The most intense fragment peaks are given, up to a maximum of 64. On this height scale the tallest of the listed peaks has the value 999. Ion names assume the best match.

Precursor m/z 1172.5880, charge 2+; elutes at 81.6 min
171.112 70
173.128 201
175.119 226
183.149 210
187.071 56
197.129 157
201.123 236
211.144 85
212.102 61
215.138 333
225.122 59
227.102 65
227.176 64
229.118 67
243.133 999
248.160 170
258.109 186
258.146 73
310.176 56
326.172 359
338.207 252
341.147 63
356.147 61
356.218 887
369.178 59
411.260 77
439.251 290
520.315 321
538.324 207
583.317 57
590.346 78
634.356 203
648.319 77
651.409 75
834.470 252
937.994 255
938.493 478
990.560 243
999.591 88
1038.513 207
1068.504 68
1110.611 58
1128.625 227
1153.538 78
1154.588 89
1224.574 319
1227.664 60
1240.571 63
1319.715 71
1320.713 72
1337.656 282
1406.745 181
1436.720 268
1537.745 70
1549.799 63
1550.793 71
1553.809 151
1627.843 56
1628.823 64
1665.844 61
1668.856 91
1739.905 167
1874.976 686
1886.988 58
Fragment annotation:
m/z 310.176: y2 +YK
m/z 520.315: y4 +PL
m/z 634.356: y5 +N
m/z 834.470: y7 +TV
m/z 990.560: y9 +GV
m/z 1319.715: y12 +SEL
m/z 1406.745: y13 +S
m/z 1553.809: y14 +F
m/z 1668.856: y15 +D
m/z 1739.905: y16 +A
m/z 1886.988: y17 +F
m/z 201.123: b2 +TV
m/z 258.146: b3 +G
m/z 369.178: b4-18
m/z 173.128: a2
m/z 258.109: int(GEA)
m/z 1320.713: y12 isotope
Peptide call: TVGEAFADFSSELGVTVNPLYK
Conf.: 0.99
Also possible: none in contention
Modified residues: none | Calculated mass: 2343.1634 Da | Precursor error: -0.9 ppm | Matched intensity: 23% | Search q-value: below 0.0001 | Protein: Uncharacterized protein (PHATRDRAFT_37959, B7G4J1) | Location: 67-88 | Protein's organism: Phaeodactylum tricornutum | Precursor neutral mass: 2343.161 Da | Residues the ladder does not order: T1-V2, E4-A5, S11-L13, G14-V15, T16-V17, P19-L20, Y21-K22

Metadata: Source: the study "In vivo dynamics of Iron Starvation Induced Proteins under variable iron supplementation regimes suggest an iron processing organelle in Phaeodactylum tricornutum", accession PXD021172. The sample was obtained from Phaeodactylum tricornutum. Recorded for this sample: material: cells. The proteins had been digested by trypsin. Data were collected on Q Exactive Plus.